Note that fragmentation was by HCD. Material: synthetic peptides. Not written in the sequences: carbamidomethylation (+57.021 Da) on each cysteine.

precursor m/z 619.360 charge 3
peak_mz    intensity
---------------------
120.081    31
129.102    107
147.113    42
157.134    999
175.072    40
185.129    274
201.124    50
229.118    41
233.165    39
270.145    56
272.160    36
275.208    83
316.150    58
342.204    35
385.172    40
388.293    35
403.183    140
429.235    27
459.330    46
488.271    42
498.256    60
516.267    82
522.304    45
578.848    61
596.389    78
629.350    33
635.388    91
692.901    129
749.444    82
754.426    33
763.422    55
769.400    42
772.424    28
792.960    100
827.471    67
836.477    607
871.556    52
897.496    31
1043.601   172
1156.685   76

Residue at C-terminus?
That is lysine (K).

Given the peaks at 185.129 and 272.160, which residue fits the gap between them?
The gap amounts to 87.031; the matching residue is serine (S) at residue mass 87.032.

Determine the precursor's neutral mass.
Computed: 1855.058 Da. Method: (m/z − 1.00728) × 3.

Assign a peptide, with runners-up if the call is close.
AISSLDLLGDFKHALKK 99%

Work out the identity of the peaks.
y1 +K: 147.113
y2 +K: 275.208
y3 +L: 388.293
y4 +A: 459.330
y5 +H: 596.389
y7 +FK: 871.556
y9 +GD: 1043.601
y9 2+: 522.304
y10 +L: 1156.685
y10 2+: 578.848
y11 2+ +L: 635.388
y12 2+ +D: 692.901
y13 2+ +L: 749.444
y14 2+ +S: 792.960
y15 2+ +S: 836.477
b2 +AI: 185.129
b3 +S: 272.160
y1-H2O: 129.102
y15-H2O 2+: 827.471
a2: 157.134
internal SS: 175.072
internal IS: 201.124
internal LD: 229.118
internal SLD: 316.150
internal LDL: 342.204
internal SSLD: 403.183
internal SLDL: 429.235
immonium F: 120.081

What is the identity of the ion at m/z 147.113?
Ion y1 is the peak at m/z 147.113: the last residue (K), charge 1+.

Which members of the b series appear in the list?
b2 and b3.

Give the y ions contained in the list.
y1, y2, y3, y4, y5, y7, y9, y10, y11, y12, y13, y14 and y15.